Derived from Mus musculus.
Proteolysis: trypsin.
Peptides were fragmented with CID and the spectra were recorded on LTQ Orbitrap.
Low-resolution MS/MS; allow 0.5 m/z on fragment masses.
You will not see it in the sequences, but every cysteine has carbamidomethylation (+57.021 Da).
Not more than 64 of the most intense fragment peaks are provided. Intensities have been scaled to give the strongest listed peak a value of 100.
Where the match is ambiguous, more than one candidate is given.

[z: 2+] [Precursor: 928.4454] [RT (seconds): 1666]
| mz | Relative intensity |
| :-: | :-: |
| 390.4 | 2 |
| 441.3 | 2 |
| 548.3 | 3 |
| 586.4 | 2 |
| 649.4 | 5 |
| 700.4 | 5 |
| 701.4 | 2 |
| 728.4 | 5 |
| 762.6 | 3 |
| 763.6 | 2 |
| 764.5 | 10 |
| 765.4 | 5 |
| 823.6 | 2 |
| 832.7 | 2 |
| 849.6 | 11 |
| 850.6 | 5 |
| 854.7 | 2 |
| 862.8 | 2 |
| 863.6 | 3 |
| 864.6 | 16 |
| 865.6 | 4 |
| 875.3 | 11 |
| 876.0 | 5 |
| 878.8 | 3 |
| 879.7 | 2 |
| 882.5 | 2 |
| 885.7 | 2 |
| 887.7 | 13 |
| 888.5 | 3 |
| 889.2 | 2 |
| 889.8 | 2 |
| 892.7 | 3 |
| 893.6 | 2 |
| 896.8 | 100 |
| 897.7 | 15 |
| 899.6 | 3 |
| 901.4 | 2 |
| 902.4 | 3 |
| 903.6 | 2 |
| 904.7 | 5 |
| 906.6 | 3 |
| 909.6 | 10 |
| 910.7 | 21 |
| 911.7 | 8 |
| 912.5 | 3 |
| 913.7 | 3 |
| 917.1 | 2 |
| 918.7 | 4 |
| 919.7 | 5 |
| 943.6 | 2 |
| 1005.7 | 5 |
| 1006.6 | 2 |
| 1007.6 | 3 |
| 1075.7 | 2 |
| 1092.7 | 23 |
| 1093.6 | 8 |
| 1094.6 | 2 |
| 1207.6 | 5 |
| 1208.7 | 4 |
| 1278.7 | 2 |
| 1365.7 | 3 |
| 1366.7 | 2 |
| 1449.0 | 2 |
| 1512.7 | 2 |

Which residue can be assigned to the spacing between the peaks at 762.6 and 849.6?
For a gap of 87.0, the match is serine (S), with residue mass 87.0.

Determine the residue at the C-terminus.
R, arginine.

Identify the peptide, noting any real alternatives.
KSQM(ox)SADSGVSLTSASQR
Match probability: 0.99
Next best: nothing close

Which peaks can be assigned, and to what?
mz,ion
390.4,y3+
548.3,y5+
762.6,y7+
849.6,y8+
1005.7,y10+
1092.7,y11+
1278.7,y13+
1365.7,y14+
864.6,y17++
764.5,b7+
1007.6,b10+
919.7,p-H2O++
763.6,y7+ iso1
765.4,b7+ iso1
850.6,y8+ iso1
1006.6,y10+ iso1
1093.6,y11+ iso1
1366.7,y14+ iso1

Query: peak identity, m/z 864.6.
The ion observed at m/z 864.6 is y17++. It represents the last 17 residues (SQMSADSGVSLTSASQR), charge 2+.

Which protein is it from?
MAP kinase-activating death domain protein (Madd, Q80U28), residues 1155 to 1172.

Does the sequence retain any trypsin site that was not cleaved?
Count: 1. Location: after K1.